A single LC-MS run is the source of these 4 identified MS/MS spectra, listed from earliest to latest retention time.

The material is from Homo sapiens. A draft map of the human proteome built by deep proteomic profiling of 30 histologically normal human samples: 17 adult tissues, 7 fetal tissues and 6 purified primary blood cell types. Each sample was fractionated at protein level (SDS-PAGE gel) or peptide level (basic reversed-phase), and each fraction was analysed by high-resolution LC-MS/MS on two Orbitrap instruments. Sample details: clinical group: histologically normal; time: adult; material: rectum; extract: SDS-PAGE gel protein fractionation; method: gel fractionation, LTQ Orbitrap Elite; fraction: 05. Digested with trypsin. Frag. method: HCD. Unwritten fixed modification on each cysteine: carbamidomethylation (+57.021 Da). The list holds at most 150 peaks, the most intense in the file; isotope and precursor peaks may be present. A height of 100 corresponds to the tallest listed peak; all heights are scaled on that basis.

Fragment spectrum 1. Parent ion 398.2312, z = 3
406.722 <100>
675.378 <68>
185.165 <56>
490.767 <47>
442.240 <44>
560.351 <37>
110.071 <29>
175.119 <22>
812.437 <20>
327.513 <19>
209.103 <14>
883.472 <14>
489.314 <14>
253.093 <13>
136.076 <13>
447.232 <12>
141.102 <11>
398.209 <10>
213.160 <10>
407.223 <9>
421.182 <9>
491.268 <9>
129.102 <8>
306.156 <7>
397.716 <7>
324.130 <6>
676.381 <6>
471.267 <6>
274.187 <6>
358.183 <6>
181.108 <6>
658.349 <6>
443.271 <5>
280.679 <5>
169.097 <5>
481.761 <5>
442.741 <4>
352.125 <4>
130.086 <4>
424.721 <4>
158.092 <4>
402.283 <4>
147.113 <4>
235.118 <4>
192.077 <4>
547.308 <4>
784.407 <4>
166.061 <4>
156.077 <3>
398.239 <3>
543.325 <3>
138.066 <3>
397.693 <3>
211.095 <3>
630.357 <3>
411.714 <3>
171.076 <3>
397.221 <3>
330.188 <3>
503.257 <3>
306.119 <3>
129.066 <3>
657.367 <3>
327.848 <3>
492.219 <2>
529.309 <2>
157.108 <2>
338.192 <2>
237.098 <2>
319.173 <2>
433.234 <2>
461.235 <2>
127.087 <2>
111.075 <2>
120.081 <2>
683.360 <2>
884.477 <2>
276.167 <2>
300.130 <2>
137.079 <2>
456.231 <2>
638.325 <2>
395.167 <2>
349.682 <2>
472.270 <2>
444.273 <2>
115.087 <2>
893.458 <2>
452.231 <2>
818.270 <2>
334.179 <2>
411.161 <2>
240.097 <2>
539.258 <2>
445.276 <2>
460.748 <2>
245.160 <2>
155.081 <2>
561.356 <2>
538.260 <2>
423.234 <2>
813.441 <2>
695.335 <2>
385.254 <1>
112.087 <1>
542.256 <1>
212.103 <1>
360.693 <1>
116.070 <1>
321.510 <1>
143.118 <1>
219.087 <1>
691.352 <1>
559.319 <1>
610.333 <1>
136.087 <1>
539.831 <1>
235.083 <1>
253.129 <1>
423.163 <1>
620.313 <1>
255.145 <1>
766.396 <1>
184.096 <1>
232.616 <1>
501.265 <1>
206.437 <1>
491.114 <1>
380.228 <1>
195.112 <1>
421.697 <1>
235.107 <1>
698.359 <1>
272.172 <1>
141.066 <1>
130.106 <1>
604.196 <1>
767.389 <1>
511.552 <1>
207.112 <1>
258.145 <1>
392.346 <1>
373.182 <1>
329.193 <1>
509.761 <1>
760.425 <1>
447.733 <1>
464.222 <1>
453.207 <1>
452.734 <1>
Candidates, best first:
1. VLPAHDASKVR: 99%
Peaks accounted for: y7^2+ = 406.722; y6 = 675.378; a2 = 185.165; y9^2+ = 490.767; y8^2+ = 442.240; y5 = 560.351; imm(H) = 110.071; y1 = 175.119; y7 = 812.437; y9^3+ = 327.513; int. AH = 209.103; y8 = 883.472; y4 = 489.314; int. HD = 253.093; int. PA-CO = 141.102; b2 = 213.160; y7^2+ isotope = 407.223; int. PAHD = 421.182; y9^2+ isotope = 491.268; int. PAH = 306.156; int. AHD = 324.130; y6 isotope = 676.381; y2 = 274.187; int. AH-CO = 181.108; y6-NH3 = 658.349; y5^2+ = 280.679; int. PA = 169.097; y9-H2O^2+ = 481.761; y8^2+ isotope = 442.741; y1-NH3 = 158.092; y3 = 402.283; y10^2+ = 547.308; y5-NH3 = 543.325; y6-H2O = 657.367; y9^3+ isotope = 327.848; int. PAHDA = 492.219; y1-H2O = 157.108; y6^2+ = 338.192; y8-H2O^2+ = 433.234; imm(H) isotope = 111.075; y8 isotope = 884.477; int. AHDA = 395.167; int. HDAS = 411.161; y4^2+ = 245.160; y5 isotope = 561.356; y7 isotope = 813.441; y3-NH3 = 385.254; imm(R-NH3) = 112.087

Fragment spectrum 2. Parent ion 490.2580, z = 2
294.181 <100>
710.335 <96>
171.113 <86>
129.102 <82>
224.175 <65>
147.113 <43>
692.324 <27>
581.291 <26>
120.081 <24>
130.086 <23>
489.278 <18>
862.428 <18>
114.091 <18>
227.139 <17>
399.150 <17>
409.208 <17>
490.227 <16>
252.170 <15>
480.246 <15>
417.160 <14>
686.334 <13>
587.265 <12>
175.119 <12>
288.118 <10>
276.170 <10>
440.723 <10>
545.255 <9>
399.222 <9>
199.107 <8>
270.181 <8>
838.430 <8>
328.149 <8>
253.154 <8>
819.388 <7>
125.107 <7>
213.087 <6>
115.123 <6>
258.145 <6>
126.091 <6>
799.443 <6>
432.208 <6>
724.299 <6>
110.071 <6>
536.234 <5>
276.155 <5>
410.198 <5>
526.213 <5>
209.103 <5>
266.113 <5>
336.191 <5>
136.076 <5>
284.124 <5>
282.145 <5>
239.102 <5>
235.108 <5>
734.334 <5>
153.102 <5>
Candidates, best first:
1. [Acetyl]-VKETADFK: 99%
Peaks accounted for: y2 = 294.181; y6 = 710.335; y1-H2O = 129.102; y1 = 147.113; y6-H2O = 692.324; y5 = 581.291; imm(F) = 120.081; y1-NH3 = 130.086; a1 = 114.091; y3 = 409.208; b2-H2O = 252.170; y4 = 480.246; int. ETAD = 417.160; b6 = 686.334; int. TAD = 288.118; y2-H2O = 276.170; b3 = 399.222; b2 = 270.181; y7 = 838.430; b2-NH3 = 253.154; int. KE = 258.145; y5-H2O^2+ = 282.145

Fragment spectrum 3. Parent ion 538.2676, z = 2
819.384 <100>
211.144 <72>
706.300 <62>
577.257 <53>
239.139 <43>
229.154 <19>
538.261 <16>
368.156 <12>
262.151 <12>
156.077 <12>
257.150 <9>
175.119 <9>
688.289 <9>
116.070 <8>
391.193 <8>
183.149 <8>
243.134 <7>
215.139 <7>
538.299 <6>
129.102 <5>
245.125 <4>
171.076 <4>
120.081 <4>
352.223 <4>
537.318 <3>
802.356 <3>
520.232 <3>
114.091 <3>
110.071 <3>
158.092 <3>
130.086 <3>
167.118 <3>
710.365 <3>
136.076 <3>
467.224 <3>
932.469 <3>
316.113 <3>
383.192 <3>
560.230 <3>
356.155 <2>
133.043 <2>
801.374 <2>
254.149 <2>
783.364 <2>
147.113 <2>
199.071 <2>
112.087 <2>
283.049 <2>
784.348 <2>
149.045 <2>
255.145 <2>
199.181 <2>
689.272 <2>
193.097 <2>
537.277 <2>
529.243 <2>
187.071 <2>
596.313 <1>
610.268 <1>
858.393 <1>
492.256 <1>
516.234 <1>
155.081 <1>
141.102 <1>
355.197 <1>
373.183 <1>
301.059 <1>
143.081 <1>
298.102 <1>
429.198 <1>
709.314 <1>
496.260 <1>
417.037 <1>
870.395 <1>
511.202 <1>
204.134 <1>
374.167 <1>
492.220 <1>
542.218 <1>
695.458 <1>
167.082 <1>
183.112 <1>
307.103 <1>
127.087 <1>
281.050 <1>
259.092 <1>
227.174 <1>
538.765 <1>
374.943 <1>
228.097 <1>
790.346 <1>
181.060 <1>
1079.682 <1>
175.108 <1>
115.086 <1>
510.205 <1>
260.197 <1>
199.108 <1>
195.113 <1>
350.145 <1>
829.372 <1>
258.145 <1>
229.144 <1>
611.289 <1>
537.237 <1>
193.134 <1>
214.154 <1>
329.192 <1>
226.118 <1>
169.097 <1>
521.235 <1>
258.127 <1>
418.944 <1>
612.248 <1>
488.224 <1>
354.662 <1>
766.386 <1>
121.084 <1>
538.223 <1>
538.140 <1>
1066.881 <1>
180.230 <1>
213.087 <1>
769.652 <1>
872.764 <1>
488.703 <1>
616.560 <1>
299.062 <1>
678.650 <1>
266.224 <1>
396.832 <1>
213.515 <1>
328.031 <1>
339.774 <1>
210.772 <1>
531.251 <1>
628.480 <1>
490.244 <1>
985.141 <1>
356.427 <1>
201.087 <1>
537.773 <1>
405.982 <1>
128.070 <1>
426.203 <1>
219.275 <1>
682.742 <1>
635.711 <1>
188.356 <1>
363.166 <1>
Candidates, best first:
1. [Acetyl]-TLLEGEESR: 99%
Peaks accounted for: y7 = 819.384; y6 = 706.300; y5 = 577.257; b2-H2O = 239.139; a2 = 229.154; y2 = 262.151; b2 = 257.150; y1 = 175.119; y6-H2O = 688.289; a1 = 116.070; y3 = 391.193; int. LE = 243.134; int. LE-CO = 215.139; y2-NH3 = 245.125; b3-H2O = 352.223; y7-NH3 = 802.356; y4 = 520.232; y1-NH3 = 158.092; y8 = 932.469; int. EGE = 316.113; y5-NH3 = 560.230; y7-H2O = 801.374; imm(R-NH3) = 112.087; int. LL-CO = 199.181; y6-NH3 = 689.272; int. EG = 187.071; y3-H2O = 373.183; int. EGE-H2O = 298.102; int. LEGE = 429.198; y3-NH3 = 374.167; int. EE = 259.092; int. LL = 227.174; y4 isotope = 521.235

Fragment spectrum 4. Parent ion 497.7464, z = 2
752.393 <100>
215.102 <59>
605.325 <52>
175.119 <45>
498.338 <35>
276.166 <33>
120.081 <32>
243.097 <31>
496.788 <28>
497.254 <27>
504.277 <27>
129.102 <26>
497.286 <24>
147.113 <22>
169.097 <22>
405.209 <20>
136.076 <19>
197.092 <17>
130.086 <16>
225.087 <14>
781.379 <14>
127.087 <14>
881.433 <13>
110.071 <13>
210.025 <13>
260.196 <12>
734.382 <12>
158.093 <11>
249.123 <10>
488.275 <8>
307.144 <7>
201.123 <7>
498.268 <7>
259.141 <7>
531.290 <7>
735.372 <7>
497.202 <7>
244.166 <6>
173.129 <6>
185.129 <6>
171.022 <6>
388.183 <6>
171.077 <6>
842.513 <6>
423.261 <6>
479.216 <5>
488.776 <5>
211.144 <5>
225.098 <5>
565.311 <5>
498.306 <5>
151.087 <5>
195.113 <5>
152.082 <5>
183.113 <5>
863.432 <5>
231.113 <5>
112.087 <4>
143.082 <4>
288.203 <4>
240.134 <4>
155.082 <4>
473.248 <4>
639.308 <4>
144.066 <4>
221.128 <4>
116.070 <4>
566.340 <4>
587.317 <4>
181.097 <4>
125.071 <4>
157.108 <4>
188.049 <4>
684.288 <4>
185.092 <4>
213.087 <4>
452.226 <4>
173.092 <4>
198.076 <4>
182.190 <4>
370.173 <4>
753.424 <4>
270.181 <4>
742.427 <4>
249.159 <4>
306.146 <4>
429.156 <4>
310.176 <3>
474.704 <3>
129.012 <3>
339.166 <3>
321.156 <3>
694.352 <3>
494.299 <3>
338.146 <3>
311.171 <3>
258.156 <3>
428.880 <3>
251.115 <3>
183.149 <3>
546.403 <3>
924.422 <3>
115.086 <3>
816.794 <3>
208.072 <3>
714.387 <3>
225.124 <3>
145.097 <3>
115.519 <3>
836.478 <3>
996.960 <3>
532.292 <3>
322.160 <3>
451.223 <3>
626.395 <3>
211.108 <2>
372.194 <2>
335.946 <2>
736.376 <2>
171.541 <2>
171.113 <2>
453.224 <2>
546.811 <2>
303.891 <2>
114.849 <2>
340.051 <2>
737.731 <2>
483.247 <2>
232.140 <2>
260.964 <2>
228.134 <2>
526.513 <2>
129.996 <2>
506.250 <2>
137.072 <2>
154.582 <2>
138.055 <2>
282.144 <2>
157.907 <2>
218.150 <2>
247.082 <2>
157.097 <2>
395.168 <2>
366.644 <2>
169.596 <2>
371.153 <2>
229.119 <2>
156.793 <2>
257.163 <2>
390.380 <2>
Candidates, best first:
1. [Acetyl]-AEFTVETR: 99%
Peaks accounted for: y6 = 752.393; a2 = 215.102; y5 = 605.325; y1 = 175.119; y2 = 276.166; imm(F) = 120.081; b2 = 243.097; y4 = 504.277; y3 = 405.209; b2-H2O = 225.087; y7 = 881.433; y6-H2O = 734.382; y1-NH3 = 158.093; int. FT = 249.123; int. TV = 201.123; y2-NH3 = 259.141; y6-NH3 = 735.372; int. TV-CO = 173.129; y3-NH3 = 388.183; int. TV-H2O = 183.113; y7-H2O = 863.432; int. FT-H2O = 231.113; imm(R-NH3) = 112.087; int. FT-CO = 221.128; y5-H2O = 587.317; y1-H2O = 157.108; y2-H2O = 258.156; int. VE-H2O = 211.108; y6-NH3 isotope = 736.376; int. VE = 229.119